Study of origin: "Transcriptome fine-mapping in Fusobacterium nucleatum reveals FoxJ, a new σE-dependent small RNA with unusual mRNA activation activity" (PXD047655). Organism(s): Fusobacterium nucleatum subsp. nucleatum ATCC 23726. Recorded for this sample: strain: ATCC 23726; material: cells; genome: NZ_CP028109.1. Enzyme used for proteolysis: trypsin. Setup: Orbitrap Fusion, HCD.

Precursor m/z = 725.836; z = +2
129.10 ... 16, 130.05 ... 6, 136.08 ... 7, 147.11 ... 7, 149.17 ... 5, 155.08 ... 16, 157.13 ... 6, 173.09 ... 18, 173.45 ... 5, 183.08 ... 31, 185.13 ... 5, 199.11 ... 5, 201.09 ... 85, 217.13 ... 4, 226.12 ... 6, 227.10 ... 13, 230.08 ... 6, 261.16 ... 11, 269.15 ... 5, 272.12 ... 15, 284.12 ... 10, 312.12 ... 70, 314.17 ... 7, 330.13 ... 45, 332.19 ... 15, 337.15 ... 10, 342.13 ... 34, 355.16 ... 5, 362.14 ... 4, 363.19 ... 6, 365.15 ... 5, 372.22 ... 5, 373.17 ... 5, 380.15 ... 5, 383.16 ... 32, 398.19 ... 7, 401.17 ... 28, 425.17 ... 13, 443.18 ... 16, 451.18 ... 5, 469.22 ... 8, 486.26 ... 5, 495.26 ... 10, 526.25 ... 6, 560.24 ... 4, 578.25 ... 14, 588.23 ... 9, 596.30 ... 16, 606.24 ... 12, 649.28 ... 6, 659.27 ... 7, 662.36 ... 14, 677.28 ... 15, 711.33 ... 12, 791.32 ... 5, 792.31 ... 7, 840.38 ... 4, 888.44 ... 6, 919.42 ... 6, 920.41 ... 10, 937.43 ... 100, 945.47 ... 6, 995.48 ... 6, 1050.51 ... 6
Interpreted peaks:
| m/z | ion |
|---|---|
| 147.11 | y1 |
| 261.16 | y2 |
| 332.19 | y3 |
| 495.26 | y4 |
| 596.30 | y5 |
| 711.33 | y6 |
| 840.38 | y7 |
| 937.43 | y8 |
| 1050.51 | y9 |
| 201.09 | b2 |
| 330.13 | b3 |
| 401.17 | b4 |
| 129.10 | y1-H2O |
| 919.42 | y8-H2O |
| 920.41 | y8-NH3 |
| 183.08 | b2-H2O |
| 312.12 | b3-H2O |
| 383.16 | b4-H2O |
| 173.09 | a2 |
| 373.17 | a4 |
| 157.13 | internal AI-CO |
| 185.13 | internal AI |
| 199.11 | internal PE-CO |
| 227.10 | internal PE |
| 272.12 | internal AEA |
| 314.17 | internal EAI |
| 342.13 | internal PED |
| 362.14 | internal DTY-H2O |
| 380.15 | internal DTY |
| 443.18 | internal PEDT |
| 451.18 | internal DTYA |
| 606.24 | internal PEDTY |
| 677.28 | internal PEDTYA |
| 136.08 | Imm-Y |
Putative peptide: EAEAIPEDTYANK (confident)
Formula: C62H95N15O25 | Calculated monoisotopic mass: 1449.6624 Da | Intensity explained: 76% | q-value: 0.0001 | Protein: Lipoprotein (HMPREF0397_1348, D5RDR3) | Position in protein: 70-82 | Organism: Fusobacterium nucleatum